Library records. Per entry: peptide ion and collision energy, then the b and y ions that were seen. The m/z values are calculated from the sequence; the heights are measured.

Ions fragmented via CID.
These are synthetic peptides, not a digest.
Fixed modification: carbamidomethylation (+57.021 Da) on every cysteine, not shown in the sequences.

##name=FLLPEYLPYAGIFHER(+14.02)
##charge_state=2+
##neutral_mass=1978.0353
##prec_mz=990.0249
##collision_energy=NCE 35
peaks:
{374.244, 20} [b3]; {503.759, 20} [y8^2]; {552.285, 20} [y9^2]; {600.339, 20} [b5]; {602.305, 40} [y4]
{608.827, 10} [y10^2]; {690.359, 30} [y11^2]; {763.403, 140} [b6]; {772.410, 80} [y6]; {803.407, 999} [y13^2]
{831.440, 20} [b14^2]; {843.447, 40} [y7]; {859.949, 240} [y14^2]; {876.487, 190} [b7]; {916.491, 50} [y15^2]
{973.539, 20} [b8]; {1006.510, 20} [y8]; {1103.563, 789} [y9]; {1136.603, 10} [b9]; {1207.640, 20} [b10]
{1216.647, 150} [y10]; {1377.745, 20} [b12]; {1379.711, 50} [y11]; {1508.753, 10} [y12]; {1605.806, 90} [y13]
{1790.915, 10} [b15]

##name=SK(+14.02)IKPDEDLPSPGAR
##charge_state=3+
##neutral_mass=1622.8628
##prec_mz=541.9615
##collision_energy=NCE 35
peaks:
{200.619, 10} [y4^2]; {230.150, 30} [b2]; {292.661, 200} [y6^2]; {303.178, 20} [y3]; {342.208, 80} [b6^2]
{343.234, 60} [b3]; {349.203, 20} [y7^2]; {400.230, 200} [y4]; {406.729, 50} [b7^2]; {464.243, 230} [b8^2]
{471.329, 40} [b4]; {487.262, 90} [y5]; {520.785, 759} [b9^2]; {568.382, 10} [b5]; {569.311, 30} [b10^2]
{577.278, 30} [y11^2]; {584.315, 999} [y6]; {612.827, 70} [b11^2]; {683.409, 20} [b6]; {697.399, 130} [y7]
{812.451, 60} [b7]; {927.478, 30} [b8]; {941.469, 20} [y9]; {1040.562, 140} [b9]

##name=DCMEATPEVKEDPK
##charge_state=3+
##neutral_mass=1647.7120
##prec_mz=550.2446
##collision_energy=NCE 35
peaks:
{244.166, 500} [y2]; {276.065, 240} [b2]; {358.203, 10} [y6^2]; {407.105, 70} [b3]; {471.251, 120} [y8^2]
{488.235, 10} [y4]; {521.774, 130} [y9^2]; {536.148, 110} [b4]; {557.293, 30} [y10^2]; {607.185, 50} [b5]
{616.330, 20} [y5]; {621.814, 490} [y11^2]; {645.771, 40} [b11^2]; {687.334, 999} [y12^2]; {703.284, 719} [b12^2]
{708.233, 110} [b6]; {715.398, 10} [y6]; {934.328, 30} [b8]; {941.494, 20} [y8]; {1033.396, 60} [b9]

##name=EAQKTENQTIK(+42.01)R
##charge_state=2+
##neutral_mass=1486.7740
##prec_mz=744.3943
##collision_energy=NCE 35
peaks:
{329.146, 50} [b3]; {345.224, 220} [y2]; {457.241, 20} [b4]; {458.309, 70} [y3]; {465.220, 20} [b8^2]
{515.744, 20} [b9^2]; {558.288, 50} [b5]; {559.356, 200} [y4]; {580.325, 330} [y9^2]; {644.354, 220} [y10^2]
{657.338, 10} [b11^2]; {679.873, 340} [y11^2]; {687.415, 290} [y5]; {801.458, 430} [y6]; {929.432, 50} [b8]
{930.500, 350} [y7]; {1030.480, 20} [b9]; {1031.548, 999} [y8]; {1143.564, 70} [b10]; {1159.643, 200} [y9]
{1313.670, 70} [b11]

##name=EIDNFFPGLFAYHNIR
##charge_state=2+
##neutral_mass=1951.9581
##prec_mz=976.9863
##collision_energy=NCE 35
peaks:
{402.246, 30} [y3]; {539.305, 80} [y4]; {594.320, 40} [y10^2]; {619.272, 50} [b5]; {667.854, 40} [y11^2]
{702.368, 90} [y5]; {741.388, 20} [y12^2]; {766.341, 50} [b6]; {773.405, 130} [y6]; {798.410, 150} [y13^2]
{855.923, 50} [y14^2]; {912.465, 20} [y15^2]; {920.415, 180} [b8]; {1033.558, 40} [y8]; {1090.579, 60} [y9]
{1180.567, 10} [b10]; {1187.632, 999} [y10]; {1334.700, 190} [y11]; {1414.668, 10} [b12]; {1481.769, 20} [y12]
{1551.727, 10} [b13]; {1778.854, 10} [b15]

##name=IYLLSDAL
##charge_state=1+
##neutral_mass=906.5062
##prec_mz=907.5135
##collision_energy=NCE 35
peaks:
{277.155, 80} [b2]; {390.239, 549} [b3]; {405.198, 90} [y4]; {503.323, 999} [b4]; {518.282, 250} [y5]
{590.355, 280} [b5]; {631.366, 20} [y6]; {705.382, 210} [b6]; {776.419, 350} [b7]; {794.429, 60} [y7]

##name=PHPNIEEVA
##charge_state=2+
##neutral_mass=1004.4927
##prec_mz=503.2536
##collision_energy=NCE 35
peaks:
{189.123, 50} [y2]; {235.119, 30} [b2]; {318.166, 30} [y3]; {344.674, 20} [b6^2]; {409.196, 430} [b7^2]
{446.215, 20} [b4]; {447.209, 90} [y4]; {458.730, 999} [b8^2]; {559.299, 130} [b5]; {560.293, 40} [y5]
{688.341, 110} [b6]; {771.388, 30} [y7]; {817.384, 500} [b7]; {916.452, 30} [b8]

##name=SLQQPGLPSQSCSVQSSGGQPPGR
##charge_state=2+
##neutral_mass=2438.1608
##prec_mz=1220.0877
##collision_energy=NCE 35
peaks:
{426.246, 280} [y4]; {457.241, 20} [b4]; {554.305, 10} [y5]; {611.326, 20} [y6]; {668.347, 60} [y7]
{724.399, 160} [b7]; {755.379, 60} [y8]; {842.411, 120} [y9]; {858.392, 50} [y17^2]; {970.470, 120} [y10]
{991.971, 999} [y20^2]; {1036.542, 30} [b10]; {1069.538, 20} [y11]; {1120.030, 80} [y22^2]; {1123.574, 20} [b11]
{1156.571, 50} [y12]; {1283.605, 10} [b12]; {1316.601, 40} [y13]; {1403.633, 80} [y14]; {1469.705, 60} [b14]
{1531.692, 20} [y15]; {1597.764, 50} [b15]; {1618.724, 10} [y16]; {1684.796, 20} [b16]; {1715.777, 509} [y17]
{1771.828, 20} [b17]; {1828.861, 30} [y18]; {1885.882, 20} [y19]; {1982.935, 80} [y20]

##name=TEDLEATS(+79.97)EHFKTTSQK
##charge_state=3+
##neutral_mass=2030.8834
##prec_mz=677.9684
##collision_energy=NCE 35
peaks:
{231.098, 140} [b2]; {232.129, 10} [y4^2]; {346.124, 220} [b3]; {346.701, 40} [y6^2]; {362.203, 10} [y3]
{420.235, 20} [y7^2]; {459.209, 80} [b4]; {463.251, 10} [y4]; {488.764, 20} [y8^2]; {553.285, 70} [y9^2]
{564.299, 40} [y5]; {588.251, 120} [b5]; {597.222, 10} [b10^2]; {636.785, 250} [y10^2]; {659.288, 50} [b6]
{687.308, 20} [y11^2]; {692.394, 10} [y6]; {722.827, 390} [y12^2]; {734.803, 10} [b12^2]; {760.336, 40} [b7]
{785.327, 30} [b13^2]; {787.348, 140} [y13^2]; {839.462, 10} [y7]; {843.890, 350} [y14^2]; {901.404, 999} [y15^2]
{943.396, 20} [b16^2]; {965.925, 20} [y16^2]